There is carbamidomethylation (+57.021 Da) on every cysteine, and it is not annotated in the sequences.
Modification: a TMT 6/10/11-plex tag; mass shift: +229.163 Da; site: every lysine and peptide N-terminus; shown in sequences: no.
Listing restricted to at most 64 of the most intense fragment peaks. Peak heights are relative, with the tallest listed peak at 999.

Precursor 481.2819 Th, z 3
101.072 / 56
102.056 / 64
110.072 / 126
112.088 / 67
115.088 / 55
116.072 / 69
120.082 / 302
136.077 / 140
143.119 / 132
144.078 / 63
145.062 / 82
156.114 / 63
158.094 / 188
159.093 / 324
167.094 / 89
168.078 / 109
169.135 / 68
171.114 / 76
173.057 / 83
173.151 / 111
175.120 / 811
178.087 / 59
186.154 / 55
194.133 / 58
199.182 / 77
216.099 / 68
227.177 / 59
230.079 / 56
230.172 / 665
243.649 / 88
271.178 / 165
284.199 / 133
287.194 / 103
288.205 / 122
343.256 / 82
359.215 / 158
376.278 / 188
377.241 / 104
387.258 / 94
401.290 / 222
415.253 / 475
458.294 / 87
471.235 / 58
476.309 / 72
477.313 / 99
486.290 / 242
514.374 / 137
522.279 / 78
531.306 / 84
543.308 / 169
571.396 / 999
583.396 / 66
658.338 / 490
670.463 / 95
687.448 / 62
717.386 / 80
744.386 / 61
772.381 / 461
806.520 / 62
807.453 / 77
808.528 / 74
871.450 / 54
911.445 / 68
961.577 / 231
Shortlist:
1) GQAGDNVGLLLR (almost certain)
Modifications: only the fixed ones; Elemental formula: C59[13C]4H109N18[15N]O19; Calculated mass: 1440.8252 Da; Precursor error: -0.9 ppm; Bonds covered: 11 of 11; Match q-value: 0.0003; Protein match: Elongation factor Tu (tuf1, Q0K5Z9); Residues the ladder does not order: none
What each peak is:
175.120 y1
288.205 y2
401.290 y3
514.374 y4
571.396 y5
670.463 y6
287.194 b1
415.253 b2
486.290 b3
543.308 b4
658.338 b5
772.381 b6
871.450 b7
158.094 y1-NH3
271.178 y2-NH3
911.445 b8-NH3
387.258 a2
458.294 a3
744.386 a6
143.119 GL-CO internal
145.062 GD-CO internal
171.114 GL internal
173.057 GD internal
199.182 LL-CO internal
227.177 LL internal
230.079 DN internal
284.199 GLL internal
101.072 imm Q
112.088 imm R-NH3
230.172 intact tag

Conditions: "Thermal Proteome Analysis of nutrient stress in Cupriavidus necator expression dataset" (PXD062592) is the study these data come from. Organism: Cupriavidus necator H16. Sample conditions: strain: H16; material: cells. Cleavage enzyme: trypsin. Instrument of acquisition: Q Exactive. Where isotope peaks gave a fragment's charge, it was converted to its singly charged m/z.